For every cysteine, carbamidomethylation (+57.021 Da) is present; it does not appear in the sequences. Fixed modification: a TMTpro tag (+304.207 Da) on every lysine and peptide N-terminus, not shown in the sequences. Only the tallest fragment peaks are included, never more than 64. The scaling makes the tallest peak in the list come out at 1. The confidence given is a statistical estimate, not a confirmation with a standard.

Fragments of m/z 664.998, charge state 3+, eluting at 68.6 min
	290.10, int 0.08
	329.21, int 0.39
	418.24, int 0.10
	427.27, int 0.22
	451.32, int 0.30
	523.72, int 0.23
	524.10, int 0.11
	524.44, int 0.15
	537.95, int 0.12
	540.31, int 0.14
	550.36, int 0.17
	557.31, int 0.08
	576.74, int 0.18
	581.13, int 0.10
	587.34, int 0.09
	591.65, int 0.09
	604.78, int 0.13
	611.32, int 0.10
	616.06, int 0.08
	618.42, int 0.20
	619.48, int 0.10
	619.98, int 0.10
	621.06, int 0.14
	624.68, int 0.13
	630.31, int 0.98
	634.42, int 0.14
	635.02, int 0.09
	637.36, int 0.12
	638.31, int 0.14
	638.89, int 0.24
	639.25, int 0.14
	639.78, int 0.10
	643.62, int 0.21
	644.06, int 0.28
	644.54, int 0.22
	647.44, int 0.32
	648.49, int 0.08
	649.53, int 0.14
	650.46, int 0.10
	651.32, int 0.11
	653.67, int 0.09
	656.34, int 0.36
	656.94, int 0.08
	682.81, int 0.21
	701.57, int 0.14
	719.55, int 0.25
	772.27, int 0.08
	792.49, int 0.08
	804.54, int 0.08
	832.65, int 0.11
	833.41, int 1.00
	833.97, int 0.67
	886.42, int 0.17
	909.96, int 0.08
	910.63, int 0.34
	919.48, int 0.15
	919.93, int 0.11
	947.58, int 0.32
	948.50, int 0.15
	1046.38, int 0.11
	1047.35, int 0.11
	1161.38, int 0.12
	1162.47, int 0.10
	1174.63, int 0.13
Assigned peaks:
290.10,y2
427.27,y3
540.31,y4
886.42,y7
1046.38,y8
523.72,y8^2
1161.38,y9
418.24,b1
618.42,b3
719.55,b4
832.65,b5
947.58,b6
909.96,b13^2
651.32,y5-18
804.54,a5
619.48,b3 isotope
948.50,b6 isotope
1162.47,y9 isotope
Best match: ISITLDCGCEIHDR
Conf.: 99%
Modified residues: only the fixed ones
Theoretical neutral mass: 1991.9729 Da
Measured neutral mass: 1991.972 Da

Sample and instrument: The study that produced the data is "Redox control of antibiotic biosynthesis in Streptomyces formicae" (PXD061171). Taxonomy: Streptomyces formicae. Sample conditions: material: whole-cell biomass; medium: SFM agar; time: 5 days growth. Digestion enzyme: trypsin. Setup: Orbitrap Eclipse, CID. Fragment m/z values are accurate only to about 0.5.